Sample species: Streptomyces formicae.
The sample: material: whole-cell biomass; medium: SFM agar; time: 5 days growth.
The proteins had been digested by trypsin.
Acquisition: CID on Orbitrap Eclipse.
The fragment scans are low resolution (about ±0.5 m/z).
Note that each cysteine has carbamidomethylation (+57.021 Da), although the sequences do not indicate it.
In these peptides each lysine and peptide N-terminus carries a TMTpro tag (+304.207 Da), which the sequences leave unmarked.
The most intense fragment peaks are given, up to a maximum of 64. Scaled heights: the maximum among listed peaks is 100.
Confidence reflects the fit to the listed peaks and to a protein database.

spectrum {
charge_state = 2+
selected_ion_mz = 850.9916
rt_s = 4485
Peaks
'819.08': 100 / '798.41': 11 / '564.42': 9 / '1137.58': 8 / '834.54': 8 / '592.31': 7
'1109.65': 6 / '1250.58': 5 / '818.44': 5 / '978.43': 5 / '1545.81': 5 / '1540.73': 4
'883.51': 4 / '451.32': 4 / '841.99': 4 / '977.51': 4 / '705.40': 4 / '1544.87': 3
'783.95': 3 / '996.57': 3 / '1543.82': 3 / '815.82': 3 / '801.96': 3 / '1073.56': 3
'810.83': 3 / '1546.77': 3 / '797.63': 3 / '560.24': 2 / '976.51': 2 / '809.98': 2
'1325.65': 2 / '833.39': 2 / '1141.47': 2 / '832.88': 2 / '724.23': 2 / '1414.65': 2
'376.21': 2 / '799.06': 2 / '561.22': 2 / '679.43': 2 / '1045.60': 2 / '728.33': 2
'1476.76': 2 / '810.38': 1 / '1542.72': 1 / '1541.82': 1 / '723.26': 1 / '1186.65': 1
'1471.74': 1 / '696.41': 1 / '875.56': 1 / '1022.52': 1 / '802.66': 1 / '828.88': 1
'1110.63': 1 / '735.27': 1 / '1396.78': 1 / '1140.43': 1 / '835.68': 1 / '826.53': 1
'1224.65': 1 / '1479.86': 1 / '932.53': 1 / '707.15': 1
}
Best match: ATDILGM[Oxidation]DIK
Probability: 99%
PTMs: oxidation on M7
Chemical formula: C62[13C]14H131N13[15N]4O23S
Calculated mass: 1699.9676 Da
Bonds covered: 8 of 9
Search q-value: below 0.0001
Protein: Succinate--CoA ligase [ADP-forming] subunit beta (sucC, A0A291QEH8)
Residues: 72-81
Taxon: Streptomyces formicae
Residues whose order the peaks leave open: T2-D3
Fragment ions:
y2: 564.42
b8: 1137.58
b3: 592.31
y7: 1109.65
b9: 1250.58
b5: 818.44
y5: 883.51
y1: 451.32
parent-H2O^2: 841.99
b4: 705.40
y6: 996.57
y9: 1325.65
y3: 679.43
b6: 875.56
b7: 1022.52
y7 13C: 1110.63